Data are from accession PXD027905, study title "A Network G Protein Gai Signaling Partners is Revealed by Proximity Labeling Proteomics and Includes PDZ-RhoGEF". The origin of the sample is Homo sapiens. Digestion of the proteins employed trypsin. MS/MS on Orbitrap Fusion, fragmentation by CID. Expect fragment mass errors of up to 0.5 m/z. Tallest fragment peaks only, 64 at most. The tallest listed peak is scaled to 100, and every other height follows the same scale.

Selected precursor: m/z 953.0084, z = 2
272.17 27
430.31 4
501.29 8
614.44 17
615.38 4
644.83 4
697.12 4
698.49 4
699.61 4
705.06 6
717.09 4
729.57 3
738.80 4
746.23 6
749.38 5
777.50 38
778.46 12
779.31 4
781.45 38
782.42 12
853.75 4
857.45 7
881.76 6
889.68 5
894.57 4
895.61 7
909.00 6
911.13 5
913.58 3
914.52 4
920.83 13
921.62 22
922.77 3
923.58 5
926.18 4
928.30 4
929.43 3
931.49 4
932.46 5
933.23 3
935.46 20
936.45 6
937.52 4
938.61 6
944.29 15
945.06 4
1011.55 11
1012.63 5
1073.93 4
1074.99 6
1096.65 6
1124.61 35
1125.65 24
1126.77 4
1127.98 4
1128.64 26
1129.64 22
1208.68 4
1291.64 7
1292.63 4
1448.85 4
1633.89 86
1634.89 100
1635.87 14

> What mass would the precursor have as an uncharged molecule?
With 1.00728 as the proton mass, (m/z − 1.00728) × 2 = 1904.002 Da.

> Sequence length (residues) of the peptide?
The peptide is 15 residues long.

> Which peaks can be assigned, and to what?
272.17 y(2) +PR, 781.45 y(7), 894.57 y(8) +L, 1128.64 y(10) +PH, 1291.64 y(11) +Y, 430.31 b(2) +(tmt)-EA, 501.29 b(3) +A, 614.44 b(4) +L, 777.50 b(5) +Y, 1011.55 b(7) +PH, 1124.61 b(8) +L, 1633.89 b(13), 749.38 a(5), 1096.65 a(8), 944.29 parent-H2O²⁺, 615.38 b(4)+i, 778.46 b(5)+i, 782.42 y(7)+i, 1012.63 b(7)+i, 1125.65 b(8)+i, 1129.64 y(10)+i, 1292.63 y(11)+i, 1634.89 b(13)+i

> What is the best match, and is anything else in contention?
(tmt)-EAALYPHLPPEADPR - near certain, 99%

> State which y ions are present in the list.
y2, y7, y8, y10 and y11.

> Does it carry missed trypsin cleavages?
No.